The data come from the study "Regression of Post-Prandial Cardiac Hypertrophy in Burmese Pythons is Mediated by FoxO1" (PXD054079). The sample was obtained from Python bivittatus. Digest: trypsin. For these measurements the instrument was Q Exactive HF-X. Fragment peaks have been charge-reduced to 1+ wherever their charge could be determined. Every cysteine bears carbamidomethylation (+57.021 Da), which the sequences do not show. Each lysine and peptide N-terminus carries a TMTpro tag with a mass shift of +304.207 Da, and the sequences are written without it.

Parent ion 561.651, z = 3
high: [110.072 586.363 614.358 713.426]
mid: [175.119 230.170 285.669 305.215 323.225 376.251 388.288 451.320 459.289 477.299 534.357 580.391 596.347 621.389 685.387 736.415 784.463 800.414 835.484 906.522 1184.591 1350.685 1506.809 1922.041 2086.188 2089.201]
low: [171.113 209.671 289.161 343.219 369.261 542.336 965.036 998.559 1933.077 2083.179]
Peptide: ATHVAVDSM[+15.9949]K [confident, 99%]
PTMs: oxidation on M9; Matched intensity: 76%; Backbone bonds with an ion: 8 of 9; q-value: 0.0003; Protein match: 1-acyl-sn-glycerol-3-phosphate acyltransferase epsilon-like (LOC112543107, A0A9F5J4Y9); Residues: 45-54; Observed mass: 1681.931 Da; Order not fixed by the main ion series: S8-M9
Marked peaks: immonium H at 110.072; int. VA at 171.113; whole tag at 305.215; b(1) at 376.251; y(1) at 451.320; b(2)-18 at 459.289; b(2) at 477.299; y(2)-64 at 534.357; a(3) at 586.363; b(3)-18 at 596.347; b(3) at 614.358; y(3)-64 at 621.389; y(3) at 685.387; b(4) at 713.426; y(4)-64 at 736.415; b(5) at 784.463; y(4) at 800.414; y(5)-64 at 835.484; y(6)-64 at 906.522; b(7) at 998.559